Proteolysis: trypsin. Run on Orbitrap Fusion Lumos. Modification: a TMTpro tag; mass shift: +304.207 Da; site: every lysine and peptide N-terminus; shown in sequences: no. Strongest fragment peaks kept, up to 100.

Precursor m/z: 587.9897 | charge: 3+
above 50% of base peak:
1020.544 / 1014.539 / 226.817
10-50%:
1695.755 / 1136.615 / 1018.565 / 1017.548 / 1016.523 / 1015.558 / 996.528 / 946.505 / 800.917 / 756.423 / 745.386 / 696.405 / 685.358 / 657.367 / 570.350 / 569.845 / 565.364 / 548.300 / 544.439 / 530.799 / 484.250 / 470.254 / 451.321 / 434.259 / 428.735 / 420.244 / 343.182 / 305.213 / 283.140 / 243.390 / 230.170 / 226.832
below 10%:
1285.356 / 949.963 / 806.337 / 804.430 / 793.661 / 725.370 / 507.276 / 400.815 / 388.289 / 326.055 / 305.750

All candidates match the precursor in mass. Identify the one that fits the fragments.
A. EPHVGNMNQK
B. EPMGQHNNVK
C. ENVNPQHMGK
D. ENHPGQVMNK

The peptide is ENHPGQVMNK (D).

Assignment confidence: 99%
Peak annotations:
- y1, 451.32
- y2, 565.36
- y3, 696.41
- b1, 434.26
- b2, 548.30
- b3, 685.36
- b3^2, 343.18
- b6^2, 484.25
- a3, 657.37
- internal PGQ, 283.14
- tag ion, 305.21